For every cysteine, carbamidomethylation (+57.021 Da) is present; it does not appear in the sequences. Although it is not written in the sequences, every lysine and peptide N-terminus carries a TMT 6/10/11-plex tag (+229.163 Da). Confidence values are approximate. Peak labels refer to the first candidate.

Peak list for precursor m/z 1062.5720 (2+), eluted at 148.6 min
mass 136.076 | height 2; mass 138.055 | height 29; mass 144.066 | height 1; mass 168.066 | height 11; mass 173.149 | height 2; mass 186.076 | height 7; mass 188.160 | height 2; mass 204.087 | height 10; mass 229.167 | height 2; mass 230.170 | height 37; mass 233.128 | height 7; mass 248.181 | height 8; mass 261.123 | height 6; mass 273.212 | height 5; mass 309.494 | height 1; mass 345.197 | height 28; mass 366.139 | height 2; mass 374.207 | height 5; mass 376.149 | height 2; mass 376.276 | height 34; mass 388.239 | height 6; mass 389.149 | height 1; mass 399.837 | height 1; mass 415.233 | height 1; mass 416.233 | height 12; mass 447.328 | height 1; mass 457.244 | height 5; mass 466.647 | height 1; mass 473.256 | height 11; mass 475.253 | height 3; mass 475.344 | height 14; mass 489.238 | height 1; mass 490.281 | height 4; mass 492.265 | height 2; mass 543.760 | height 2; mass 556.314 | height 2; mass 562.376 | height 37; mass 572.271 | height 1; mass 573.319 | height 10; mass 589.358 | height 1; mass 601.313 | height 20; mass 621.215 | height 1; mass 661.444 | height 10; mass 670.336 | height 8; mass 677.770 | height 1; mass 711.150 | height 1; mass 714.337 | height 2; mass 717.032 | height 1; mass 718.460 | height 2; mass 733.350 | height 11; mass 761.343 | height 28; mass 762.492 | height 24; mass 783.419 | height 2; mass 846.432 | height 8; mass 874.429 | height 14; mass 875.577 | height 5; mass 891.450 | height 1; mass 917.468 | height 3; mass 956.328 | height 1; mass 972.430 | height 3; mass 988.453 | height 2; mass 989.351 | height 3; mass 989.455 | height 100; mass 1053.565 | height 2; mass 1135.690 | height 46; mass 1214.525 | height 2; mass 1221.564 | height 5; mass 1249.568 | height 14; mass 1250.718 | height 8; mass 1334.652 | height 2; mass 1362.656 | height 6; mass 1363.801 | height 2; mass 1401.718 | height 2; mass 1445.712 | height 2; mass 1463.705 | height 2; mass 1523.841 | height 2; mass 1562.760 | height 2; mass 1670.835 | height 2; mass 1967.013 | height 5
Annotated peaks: y(1) 376.276, y(2) 475.344, y(3) 562.376, y(4) 661.444, y(5) 762.492, y(6) 875.577, y(8) 1135.690, y(9) 1250.718, y(10) 1363.801, y(11) 1523.841, b(1) 345.197, b(2) 416.233, b(3) 473.256, b(4) 601.313, b(5) 761.343, b(6) 874.429, b(7) 989.455, b(9) 1249.568, b(10) 1362.656, b(11) 1463.705, b(12) 1562.760, b(7)-NH3 972.430, a(2) 388.239, a(4) 573.319, a(5) 733.350, a(6) 846.432, a(10) 1334.652, prec-H2O^2 1053.565, internal-PY-CO 233.128, internal-PY 261.123, internal-PYI 374.207, internal-DPY 376.149, internal-CID 389.149, internal-PYIT 475.253, imm(Y) 136.076, whole tag 230.170
Best match: DAGQCIDPYITVSVK 0.99
Elemental formula: C88[13C]8H156N20[15N]2O29S; Calculated monoisotopic mass: 2123.1338 Da; Error: -2.1 ppm; Bond coverage: 13 of 14; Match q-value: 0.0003; From protein: Axin interactor, dorsalization-associated protein (AIDA, Q96BJ3); Residues: 180-194; Measured neutral mass: 2123.129 Da

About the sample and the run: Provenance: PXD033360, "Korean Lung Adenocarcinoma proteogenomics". The sample was taken from Homo sapiens. Conditions of this sample: material: lung tissue; clinical group: never-smoker lung adenocarcinoma without EGFR or ALK alteration; extract: tryptic peptides, high-pH reversed-phase fraction, global proteome; fraction: 10. Protein cleavage by trypsin. Spectra were recorded on Q Exactive using HCD fragmentation.